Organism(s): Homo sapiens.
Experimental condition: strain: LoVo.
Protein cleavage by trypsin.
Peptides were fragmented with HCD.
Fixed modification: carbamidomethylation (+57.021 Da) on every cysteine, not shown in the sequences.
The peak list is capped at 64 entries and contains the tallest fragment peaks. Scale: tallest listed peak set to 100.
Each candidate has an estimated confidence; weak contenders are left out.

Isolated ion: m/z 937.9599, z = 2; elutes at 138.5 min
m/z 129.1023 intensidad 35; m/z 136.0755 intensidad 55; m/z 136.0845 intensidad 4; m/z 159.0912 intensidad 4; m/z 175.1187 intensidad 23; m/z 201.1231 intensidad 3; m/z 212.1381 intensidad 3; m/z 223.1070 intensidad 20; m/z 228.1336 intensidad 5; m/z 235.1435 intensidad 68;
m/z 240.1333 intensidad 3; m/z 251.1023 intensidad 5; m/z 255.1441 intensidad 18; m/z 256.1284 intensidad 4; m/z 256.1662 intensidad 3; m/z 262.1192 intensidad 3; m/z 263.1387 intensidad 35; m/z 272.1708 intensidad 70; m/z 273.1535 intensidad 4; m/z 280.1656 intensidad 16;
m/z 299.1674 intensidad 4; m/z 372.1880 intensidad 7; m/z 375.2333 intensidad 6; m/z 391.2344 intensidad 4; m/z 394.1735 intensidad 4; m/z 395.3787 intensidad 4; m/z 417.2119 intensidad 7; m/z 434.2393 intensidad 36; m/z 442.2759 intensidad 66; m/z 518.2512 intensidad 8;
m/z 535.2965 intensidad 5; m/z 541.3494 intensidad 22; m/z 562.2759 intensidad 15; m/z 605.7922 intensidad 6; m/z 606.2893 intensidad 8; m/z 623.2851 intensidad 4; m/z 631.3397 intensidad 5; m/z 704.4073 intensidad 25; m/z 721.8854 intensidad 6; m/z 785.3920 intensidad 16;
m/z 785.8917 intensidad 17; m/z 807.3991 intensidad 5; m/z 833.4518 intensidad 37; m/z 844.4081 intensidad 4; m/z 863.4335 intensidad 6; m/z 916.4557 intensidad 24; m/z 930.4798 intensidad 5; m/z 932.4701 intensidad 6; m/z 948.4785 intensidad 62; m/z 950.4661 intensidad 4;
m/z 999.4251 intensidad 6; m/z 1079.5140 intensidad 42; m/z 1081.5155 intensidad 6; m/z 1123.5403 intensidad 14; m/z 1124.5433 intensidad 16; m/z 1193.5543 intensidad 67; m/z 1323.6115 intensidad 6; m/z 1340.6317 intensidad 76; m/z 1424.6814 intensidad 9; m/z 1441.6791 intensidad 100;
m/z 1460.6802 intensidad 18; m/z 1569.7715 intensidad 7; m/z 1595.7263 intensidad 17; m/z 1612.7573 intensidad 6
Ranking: {"[+43.0058]-YVKTFNMDEYVGLPR": "99%"}
Chemical formula: C85H127N21O25S | Calculated mass: 1873.9033 Da | Bonds covered: 12 of 14 | Precursor neutral mass: 1873.905 Da
Peak identities:
m/z 129.1023 intensidad 35 [unassigned]; m/z 136.0755 intensidad 55 [imm(Y)]; m/z 136.0845 intensidad 4 [unassigned]; m/z 159.0912 intensidad 4 [unassigned]; m/z 175.1187 intensidad 23 [y1]; m/z 201.1231 intensidad 3 [unassigned]; m/z 212.1381 intensidad 3 [unassigned]; m/z 223.1070 intensidad 20 [unassigned]; m/z 228.1336 intensidad 5 [unassigned]; m/z 235.1435 intensidad 68 [int(YV-CO)];
m/z 240.1333 intensidad 3 [unassigned]; m/z 251.1023 intensidad 5 [unassigned]; m/z 255.1441 intensidad 18 [y2-NH3]; m/z 256.1284 intensidad 4 [unassigned]; m/z 256.1662 intensidad 3 [unassigned]; m/z 262.1192 intensidad 3 [int(FN)]; m/z 263.1387 intensidad 35 [int(YV)]; m/z 272.1708 intensidad 70 [y2]; m/z 273.1535 intensidad 4 [unassigned]; m/z 280.1656 intensidad 16 [unassigned];
m/z 299.1674 intensidad 4 [unassigned]; m/z 372.1880 intensidad 7 [unassigned]; m/z 375.2333 intensidad 6 [unassigned]; m/z 391.2344 intensidad 4 [unassigned]; m/z 394.1735 intensidad 4 [unassigned]; m/z 395.3787 intensidad 4 [unassigned]; m/z 417.2119 intensidad 7 [b3-NH3]; m/z 434.2393 intensidad 36 [b3]; m/z 442.2759 intensidad 66 [y4]; m/z 518.2512 intensidad 8 [unassigned];
m/z 535.2965 intensidad 5 [unassigned]; m/z 541.3494 intensidad 22 [y5]; m/z 562.2759 intensidad 15 [unassigned]; m/z 605.7922 intensidad 6 [unassigned]; m/z 606.2893 intensidad 8 [unassigned]; m/z 623.2851 intensidad 4 [unassigned]; m/z 631.3397 intensidad 5 [unassigned]; m/z 704.4073 intensidad 25 [y6]; m/z 721.8854 intensidad 6 [unassigned]; m/z 785.3920 intensidad 16 [y13++];
m/z 785.8917 intensidad 17 [y13++ isotope]; m/z 807.3991 intensidad 5 [unassigned]; m/z 833.4518 intensidad 37 [y7]; m/z 844.4081 intensidad 4 [unassigned]; m/z 863.4335 intensidad 6 [unassigned]; m/z 916.4557 intensidad 24 [unassigned]; m/z 930.4798 intensidad 5 [unassigned]; m/z 932.4701 intensidad 6 [unassigned]; m/z 948.4785 intensidad 62 [y8]; m/z 950.4661 intensidad 4 [unassigned];
m/z 999.4251 intensidad 6 [unassigned]; m/z 1079.5140 intensidad 42 [y9]; m/z 1081.5155 intensidad 6 [unassigned]; m/z 1123.5403 intensidad 14 [unassigned]; m/z 1124.5433 intensidad 16 [unassigned]; m/z 1193.5543 intensidad 67 [y10]; m/z 1323.6115 intensidad 6 [y11-NH3]; m/z 1340.6317 intensidad 76 [y11]; m/z 1424.6814 intensidad 9 [unassigned]; m/z 1441.6791 intensidad 100 [y12];
m/z 1460.6802 intensidad 18 [unassigned]; m/z 1569.7715 intensidad 7 [y13]; m/z 1595.7263 intensidad 17 [unassigned]; m/z 1612.7573 intensidad 6 [unassigned]